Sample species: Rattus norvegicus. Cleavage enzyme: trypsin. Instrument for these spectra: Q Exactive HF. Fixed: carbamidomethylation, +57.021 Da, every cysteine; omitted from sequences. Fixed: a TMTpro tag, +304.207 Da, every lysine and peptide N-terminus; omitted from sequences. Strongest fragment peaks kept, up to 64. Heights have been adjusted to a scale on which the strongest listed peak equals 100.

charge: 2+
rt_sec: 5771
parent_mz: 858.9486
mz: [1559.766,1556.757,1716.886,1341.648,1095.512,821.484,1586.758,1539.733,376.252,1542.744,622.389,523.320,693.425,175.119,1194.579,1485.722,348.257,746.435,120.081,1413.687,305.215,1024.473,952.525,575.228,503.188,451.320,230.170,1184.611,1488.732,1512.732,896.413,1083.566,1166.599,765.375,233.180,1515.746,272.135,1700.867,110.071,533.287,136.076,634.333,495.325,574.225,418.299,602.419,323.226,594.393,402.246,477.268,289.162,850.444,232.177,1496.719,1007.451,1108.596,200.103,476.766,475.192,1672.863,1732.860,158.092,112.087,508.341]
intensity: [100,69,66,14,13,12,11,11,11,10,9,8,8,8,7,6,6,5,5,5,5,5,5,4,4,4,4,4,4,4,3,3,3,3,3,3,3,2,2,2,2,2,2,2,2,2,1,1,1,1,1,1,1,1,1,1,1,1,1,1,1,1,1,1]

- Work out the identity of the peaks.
  m/z 175.119: y1 +R
m/z 289.162: y2 +N
m/z 402.246: y3 +L
m/z 533.287: y4 +M
m/z 634.333: y5 +T
m/z 765.375: y6 +M
m/z 896.413: y7 +M
m/z 1024.473: y8 +Q
m/z 1095.512: y9 +A
m/z 1194.579: y10 +V
m/z 1341.648: y11 +F
m/z 376.252: b1 +A
m/z 523.320: b2 +F
m/z 622.389: b3 +V
m/z 693.425: b4 +A
m/z 821.484: b5 +Q
m/z 952.525: b6 +M
m/z 1083.566: b7 +M
m/z 1184.611: b8 +T
m/z 158.092: y1-NH3
m/z 272.135: y2-NH3
m/z 1007.451: y8-NH3
m/z 1166.599: b8-H2O
m/z 348.257: a1
m/z 495.325: a2
m/z 594.393: a3
m/z 850.444: parent-NH3²⁺
m/z 1716.886: parent
m/z 112.087: R-NH3 immonium
m/z 120.081: F immonium
m/z 305.215: tag ion

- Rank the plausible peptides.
  AFVAQMMTMLNR
P(correct): 99%